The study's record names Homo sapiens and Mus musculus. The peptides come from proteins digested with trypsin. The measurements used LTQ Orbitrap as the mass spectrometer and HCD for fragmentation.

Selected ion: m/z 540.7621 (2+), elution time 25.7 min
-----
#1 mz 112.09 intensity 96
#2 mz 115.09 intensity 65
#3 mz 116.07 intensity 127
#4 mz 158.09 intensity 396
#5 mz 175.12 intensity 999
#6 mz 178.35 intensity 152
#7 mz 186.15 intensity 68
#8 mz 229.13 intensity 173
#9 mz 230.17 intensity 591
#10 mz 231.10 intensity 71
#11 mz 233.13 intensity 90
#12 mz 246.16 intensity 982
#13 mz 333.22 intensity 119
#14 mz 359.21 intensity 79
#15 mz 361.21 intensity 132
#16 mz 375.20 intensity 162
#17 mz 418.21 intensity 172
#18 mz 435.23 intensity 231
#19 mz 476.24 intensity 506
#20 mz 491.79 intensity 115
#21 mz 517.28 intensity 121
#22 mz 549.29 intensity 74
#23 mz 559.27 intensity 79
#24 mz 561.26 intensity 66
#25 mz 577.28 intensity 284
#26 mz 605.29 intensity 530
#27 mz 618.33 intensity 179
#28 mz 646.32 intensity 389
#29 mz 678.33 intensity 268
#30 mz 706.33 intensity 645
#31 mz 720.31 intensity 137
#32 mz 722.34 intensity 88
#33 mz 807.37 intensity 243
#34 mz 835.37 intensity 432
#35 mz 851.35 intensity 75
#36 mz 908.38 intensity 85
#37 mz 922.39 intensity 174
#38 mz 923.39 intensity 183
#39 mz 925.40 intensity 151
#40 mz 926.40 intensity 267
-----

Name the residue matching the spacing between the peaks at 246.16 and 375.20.
A residue mass of 129.04, that of glutamate (E), matches the observed gap of 129.04.

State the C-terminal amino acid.
The residue is arginine (R).

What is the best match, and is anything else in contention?
[TMT6plex]-MDTEEAR
Match probability: 99%
Lower-ranked matches: none found

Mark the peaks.
  112.09 immonium R-NH3
  158.09 y1-NH3
  175.12 y1
  229.13 y2-NH3
  230.17 intact tag
  231.10 internal-TE
  246.16 y2
  333.22 a1
  361.21 b1
  375.20 y3
  476.24 b2
  549.29 a3
  559.27 b3-H2O
  577.28 b3
  605.29 y5
  678.33 a4
  706.33 b4
  720.31 y6
  807.37 a5
  835.37 b5

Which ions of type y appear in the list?
y1, y2, y3, y5 and y6.

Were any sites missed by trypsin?
None.